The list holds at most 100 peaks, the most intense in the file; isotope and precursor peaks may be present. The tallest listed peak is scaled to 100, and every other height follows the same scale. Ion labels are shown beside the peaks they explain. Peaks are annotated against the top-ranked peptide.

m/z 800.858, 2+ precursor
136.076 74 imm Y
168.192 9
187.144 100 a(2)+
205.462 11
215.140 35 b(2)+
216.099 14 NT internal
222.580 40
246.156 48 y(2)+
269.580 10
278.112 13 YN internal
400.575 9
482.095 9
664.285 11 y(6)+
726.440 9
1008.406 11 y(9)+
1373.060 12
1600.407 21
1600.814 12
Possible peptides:
1. TIYNTTQDSSEDAR | 0.90
Modified residues: none | Molecular formula: C64H101N19O29 | Calculated monoisotopic mass: 1599.7013 Da | Explained intensity: 68% | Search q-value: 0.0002 | Protein match: Rho-GTPase-activating protein 8 (SMACR_06590, A0A8S9A0T3) | Residues: 574-587 | Taxon: Sordaria macrospora | Order taken from the database: T1-I2, Y3-T5, T6-D8, S9-D12, A13-R14

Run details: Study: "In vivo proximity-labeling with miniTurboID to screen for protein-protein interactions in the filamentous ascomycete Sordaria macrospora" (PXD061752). Source species: Sordaria macrospora. Conditions of this sample: material: mycelium, biotin affinity-enriched proteins; medium: Biomalt maize medium. Protease: trypsin. Spectra from Q Exactive HF. Charge deconvolution was applied to those fragments whose charge was readable.